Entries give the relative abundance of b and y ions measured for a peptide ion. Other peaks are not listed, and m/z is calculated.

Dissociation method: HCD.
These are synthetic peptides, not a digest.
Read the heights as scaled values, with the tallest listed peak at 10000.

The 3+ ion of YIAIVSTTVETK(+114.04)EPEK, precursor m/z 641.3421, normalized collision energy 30
1) 147.113:1801 y1
2) 187.108:800 y3^2
3) 276.155:300 y2
4) 277.155:6499 b2
5) 348.192:4299 b3
6) 373.208:6201 y3
7) 423.222:300 y6^2
8) 461.276:1100 b4
9) 487.743:300 y7^2
10) 502.251:2000 y4
11) 560.344:400 b5
12) 587.801:1000 y9^2
13) 638.325:1100 y10^2
14) 681.841:2100 y11^2
15) 731.375:1801 y12^2
16) 744.389:2800 y5
17) 787.917:500 y13^2
18) 823.436:1100 y14^2
19) 823.935:600 b14^2
20) 845.436:6401 y6
21) 974.479:10000 y7
22) 1073.547:5098 y8
23) 1174.595:3701 y9
24) 1275.643:2000 y10

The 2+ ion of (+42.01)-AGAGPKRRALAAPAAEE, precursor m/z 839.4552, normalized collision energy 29
1) 148.060:200 y1
2) 171.076:500 b2
3) 242.114:600 b3
4) 277.103:200 y2
5) 299.135:300 b4
6) 348.140:300 y3
7) 510.807:400 b10^2
8) 516.230:4099 y5
9) 546.325:600 b11^2
10) 577.817:300 y11^2
11) 581.844:3101 b12^2
12) 587.267:1300 y6
13) 630.370:400 b13^2
14) 665.889:800 b14^2
15) 680.384:700 b7
16) 690.391:400 y13^2
17) 701.407:1500 b15^2
18) 718.902:400 y14^2
19) 754.421:500 y15^2
20) 765.929:10000 b16^2
21) 782.931:500 y16^2
22) 836.485:400 b8
23) 998.527:500 y10

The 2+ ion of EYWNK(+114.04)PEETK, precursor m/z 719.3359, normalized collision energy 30
1) 147.113:1000 y1
2) 248.160:1899 y2
3) 293.113:1300 b2
4) 377.203:600 y3
5) 480.243:700 y7^2
6) 573.283:1700 y8^2
7) 603.298:10000 y5
8) 654.815:800 y9^2
9) 835.373:700 b5
10) 845.436:2500 y6
11) 959.479:4099 y7
12) 1145.559:2200 y8

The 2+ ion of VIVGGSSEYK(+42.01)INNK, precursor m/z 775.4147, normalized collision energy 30
1) 147.113:500 y1
2) 213.160:10000 b2
3) 261.156:1000 y2
4) 312.228:800 b3
5) 369.250:400 b4
6) 375.199:3501 y3
7) 488.283:2800 y4
8) 519.267:100 y8^2
9) 619.804:400 y11^2
10) 658.388:2300 y5
11) 669.338:1801 y12^2
12) 821.452:2800 y6
13) 950.494:1400 y7
14) 1037.526:2000 y8
15) 1124.558:1300 y9
16) 1181.580:2300 y10
17) 1238.601:8101 y11
18) 1337.670:5601 y12